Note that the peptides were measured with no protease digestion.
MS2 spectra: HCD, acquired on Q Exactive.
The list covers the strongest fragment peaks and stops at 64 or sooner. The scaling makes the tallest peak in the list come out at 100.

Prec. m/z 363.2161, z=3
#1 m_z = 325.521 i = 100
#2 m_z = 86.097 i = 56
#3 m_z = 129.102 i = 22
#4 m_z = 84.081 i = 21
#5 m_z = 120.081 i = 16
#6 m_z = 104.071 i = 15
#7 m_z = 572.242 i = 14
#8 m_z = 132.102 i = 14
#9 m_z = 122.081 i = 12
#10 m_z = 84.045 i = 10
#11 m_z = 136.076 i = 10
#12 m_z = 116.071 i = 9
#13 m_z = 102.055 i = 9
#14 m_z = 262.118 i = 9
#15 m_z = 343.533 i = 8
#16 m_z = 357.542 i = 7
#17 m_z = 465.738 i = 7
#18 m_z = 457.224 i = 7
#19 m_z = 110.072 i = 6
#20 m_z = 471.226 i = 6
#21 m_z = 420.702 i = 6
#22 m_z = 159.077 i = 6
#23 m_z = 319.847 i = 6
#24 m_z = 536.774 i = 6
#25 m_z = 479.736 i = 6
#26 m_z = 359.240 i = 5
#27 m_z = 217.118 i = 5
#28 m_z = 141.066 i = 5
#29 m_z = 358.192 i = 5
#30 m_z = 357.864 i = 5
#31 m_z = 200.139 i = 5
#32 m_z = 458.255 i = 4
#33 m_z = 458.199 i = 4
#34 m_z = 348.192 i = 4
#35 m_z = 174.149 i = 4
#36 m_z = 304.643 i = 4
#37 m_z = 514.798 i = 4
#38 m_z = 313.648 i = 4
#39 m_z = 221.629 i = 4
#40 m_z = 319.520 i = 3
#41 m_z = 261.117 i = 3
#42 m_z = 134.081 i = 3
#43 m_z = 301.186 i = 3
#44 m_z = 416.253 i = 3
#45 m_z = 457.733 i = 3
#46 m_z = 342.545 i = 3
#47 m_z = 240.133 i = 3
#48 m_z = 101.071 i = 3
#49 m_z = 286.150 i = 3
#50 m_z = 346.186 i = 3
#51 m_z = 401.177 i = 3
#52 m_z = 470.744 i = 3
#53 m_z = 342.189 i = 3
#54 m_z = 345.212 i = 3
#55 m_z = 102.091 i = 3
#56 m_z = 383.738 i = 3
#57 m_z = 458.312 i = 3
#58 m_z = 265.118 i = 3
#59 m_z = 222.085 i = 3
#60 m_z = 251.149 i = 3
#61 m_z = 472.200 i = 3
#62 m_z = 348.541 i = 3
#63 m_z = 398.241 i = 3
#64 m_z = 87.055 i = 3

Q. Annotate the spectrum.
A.
imm. E-H2O	84.045
imm. L/I	86.097
imm. E	102.055
y1	132.102
b3²⁺	221.629
b2	286.150
prec-NH3³⁺	357.542
y3	359.240
y4	458.312

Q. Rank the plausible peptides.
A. RERSTVARI
Probability correct: 99%

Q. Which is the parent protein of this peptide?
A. UBX domain-containing protein 4 (UBXN4, Q92575), residues 314 to 322.